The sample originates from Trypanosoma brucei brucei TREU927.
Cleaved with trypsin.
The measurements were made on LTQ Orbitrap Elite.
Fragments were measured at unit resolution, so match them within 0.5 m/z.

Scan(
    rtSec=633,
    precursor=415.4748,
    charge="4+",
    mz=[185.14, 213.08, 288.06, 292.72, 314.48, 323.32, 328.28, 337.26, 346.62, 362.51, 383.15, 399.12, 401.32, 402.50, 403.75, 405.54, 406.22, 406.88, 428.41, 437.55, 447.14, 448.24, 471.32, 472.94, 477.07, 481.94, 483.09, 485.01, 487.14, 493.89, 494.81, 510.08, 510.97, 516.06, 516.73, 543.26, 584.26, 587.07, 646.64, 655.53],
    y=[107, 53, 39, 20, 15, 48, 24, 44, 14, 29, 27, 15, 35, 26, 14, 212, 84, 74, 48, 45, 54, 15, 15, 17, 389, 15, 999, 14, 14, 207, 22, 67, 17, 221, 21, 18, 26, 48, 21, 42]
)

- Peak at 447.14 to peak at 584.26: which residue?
  The distance between the peaks is 137.12, which fits the residue mass of histidine (H), 137.06.

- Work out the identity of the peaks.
  447.14 -> y(5); 584.26 -> y(6) +H; 428.41 -> y(9)++ +SAL; 493.89 -> y(10)++ +M; 483.09 -> y(14)+++; 516.06 -> y(15)+++ +V; 213.08 -> b(2) +IV; 337.26 -> b(6)++; 477.07 -> y(14)-H2O+++; 185.14 -> a(2); 448.24 -> y(5) isotope

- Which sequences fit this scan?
  IVHHSVMSALHGVSGK
Assignment confidence: 99%
Next best: none found

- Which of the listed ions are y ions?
  y5, y6, y9, y10, y14 and y15.

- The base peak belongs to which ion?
  m/z 483.09 is labelled y(14)+++, which refers to the last 14 residues (HHSVMSALHGVSGK), charge 3+.